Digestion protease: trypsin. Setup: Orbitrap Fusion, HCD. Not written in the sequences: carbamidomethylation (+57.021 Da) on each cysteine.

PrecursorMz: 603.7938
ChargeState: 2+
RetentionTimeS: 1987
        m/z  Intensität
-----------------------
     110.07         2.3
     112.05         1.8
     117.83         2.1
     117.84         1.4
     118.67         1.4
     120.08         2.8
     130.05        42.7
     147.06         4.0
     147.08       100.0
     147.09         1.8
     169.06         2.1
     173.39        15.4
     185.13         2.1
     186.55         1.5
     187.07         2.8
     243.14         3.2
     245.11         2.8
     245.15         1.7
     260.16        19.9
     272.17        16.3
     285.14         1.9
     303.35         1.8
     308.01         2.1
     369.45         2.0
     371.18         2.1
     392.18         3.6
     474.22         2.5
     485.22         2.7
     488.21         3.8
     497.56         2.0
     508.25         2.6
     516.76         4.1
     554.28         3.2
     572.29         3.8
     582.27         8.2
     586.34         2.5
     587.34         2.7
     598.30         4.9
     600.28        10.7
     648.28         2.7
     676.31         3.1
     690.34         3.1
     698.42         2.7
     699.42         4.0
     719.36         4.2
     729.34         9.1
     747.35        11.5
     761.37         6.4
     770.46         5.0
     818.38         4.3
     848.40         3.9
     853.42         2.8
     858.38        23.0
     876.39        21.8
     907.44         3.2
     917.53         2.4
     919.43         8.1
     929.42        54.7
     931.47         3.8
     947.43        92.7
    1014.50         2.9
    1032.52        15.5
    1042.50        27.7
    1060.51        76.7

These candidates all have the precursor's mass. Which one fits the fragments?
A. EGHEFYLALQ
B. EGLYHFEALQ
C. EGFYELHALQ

B fits best. The b and y ion matches total 7 for A, 10 for B and 7 for C.

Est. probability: 0.99
Fragment assignments: 110.07 Imm-H, 120.08 Imm-F, 130.05 y1-NH3+, 147.08 y1+, 169.06 b2-H2O+, 185.13 int(AL), 187.07 b2+, 243.14 y2-NH3+, 260.16 y2+, 285.14 int(HF), 474.22 b8++, 485.22 int(HFEA), 572.29 a5+, 582.27 b5-H2O+, 600.28 b5+, 719.36 a6+, 729.34 b6-H2O+, 747.35 b6+, 848.40 a7+, 858.38 b7-H2O+, 876.39 b7+, 907.44 y7+, 919.43 a8+, 929.42 b8-H2O+, 947.43 b8+, 1032.52 a9+, 1042.50 b9-H2O+, 1060.51 b9+